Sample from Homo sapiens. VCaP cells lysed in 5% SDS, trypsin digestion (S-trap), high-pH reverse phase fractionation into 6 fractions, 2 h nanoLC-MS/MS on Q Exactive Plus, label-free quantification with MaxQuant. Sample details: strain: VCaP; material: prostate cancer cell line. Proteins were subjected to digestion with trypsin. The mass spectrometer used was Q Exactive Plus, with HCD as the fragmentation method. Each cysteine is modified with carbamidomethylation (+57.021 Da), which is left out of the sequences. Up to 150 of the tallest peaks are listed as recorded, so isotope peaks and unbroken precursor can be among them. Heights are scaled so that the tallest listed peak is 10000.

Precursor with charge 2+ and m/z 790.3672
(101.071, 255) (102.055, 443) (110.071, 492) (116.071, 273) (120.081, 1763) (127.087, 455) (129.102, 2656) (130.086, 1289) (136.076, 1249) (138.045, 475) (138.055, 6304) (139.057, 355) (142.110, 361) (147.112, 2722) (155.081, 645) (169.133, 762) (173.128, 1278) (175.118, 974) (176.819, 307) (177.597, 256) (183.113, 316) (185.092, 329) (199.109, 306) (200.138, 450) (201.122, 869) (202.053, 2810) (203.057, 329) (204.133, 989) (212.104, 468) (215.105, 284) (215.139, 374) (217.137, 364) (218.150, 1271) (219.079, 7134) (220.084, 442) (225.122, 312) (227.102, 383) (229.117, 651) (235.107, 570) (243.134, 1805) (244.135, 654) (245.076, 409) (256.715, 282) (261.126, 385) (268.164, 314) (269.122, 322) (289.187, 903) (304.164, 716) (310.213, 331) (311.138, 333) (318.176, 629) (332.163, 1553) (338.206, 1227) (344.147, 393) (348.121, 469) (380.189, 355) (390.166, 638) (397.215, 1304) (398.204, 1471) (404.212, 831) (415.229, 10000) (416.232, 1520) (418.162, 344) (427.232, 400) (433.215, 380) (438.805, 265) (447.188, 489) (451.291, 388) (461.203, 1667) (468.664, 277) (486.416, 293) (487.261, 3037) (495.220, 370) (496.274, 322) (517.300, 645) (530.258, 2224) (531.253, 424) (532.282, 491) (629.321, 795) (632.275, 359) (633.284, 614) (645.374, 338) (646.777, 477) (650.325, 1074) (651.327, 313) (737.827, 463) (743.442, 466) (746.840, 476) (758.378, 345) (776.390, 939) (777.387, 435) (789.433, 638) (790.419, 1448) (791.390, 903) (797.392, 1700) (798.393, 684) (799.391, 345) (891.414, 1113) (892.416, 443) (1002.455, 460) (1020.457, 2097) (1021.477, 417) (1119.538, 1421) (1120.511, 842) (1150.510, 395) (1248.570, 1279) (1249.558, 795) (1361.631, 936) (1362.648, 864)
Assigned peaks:
mz,ion
147.112,y1 +K
204.133,y2 +G
318.176,y3 +N
415.229,y4 +P
530.258,y5 +D
629.321,y6 +V
776.390,y7 +F
891.414,y8 +D
1020.457,y9 +E
1119.538,y10 +V
1248.570,y11 +E
219.079,b2 +AM[+15.9949]
332.163,b3 +I
461.203,b4 +E
129.102,y1-H2O
130.086,y1-NH3
397.215,y4-H2O
398.204,y4-NH3
758.378,y7-H2O
380.189,y7-NH3^2+
1002.455,y9-H2O
155.081,b2-CH4SO
268.164,b3-CH4SO
496.274,b5-CH4SO
304.164,a3
201.122,internal EV-CO
212.104,internal PN
215.139,internal IE-CO
225.122,internal IE-H2O
229.117,internal EV
243.134,internal IE
245.076,internal ED
261.126,internal M[+15.9949]I
269.122,internal PNG
344.147,internal VED
390.166,internal M[+15.9949]IE
102.055,imm E
120.081,imm F
220.084,b2 isotope
244.135,internal IE isotope
416.232,y4 isotope
777.387,y7 isotope
892.416,y8 isotope
What it could be:
* AM[+15.9949]IEVEDFVDPNGK - 99%
Mods: oxidation on M2
Formula: C68H106N16O25S
Precursor error: -2.4 ppm
Backbone bonds with an ion: 12 of 13
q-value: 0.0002
Source protein: Golgi-specific brefeldin A-resistance guanine nucleotide exchange factor 1 (GBF1, Q92538)
Measured neutral mass: 1578.720 Da
Order taken from the database: A1-M2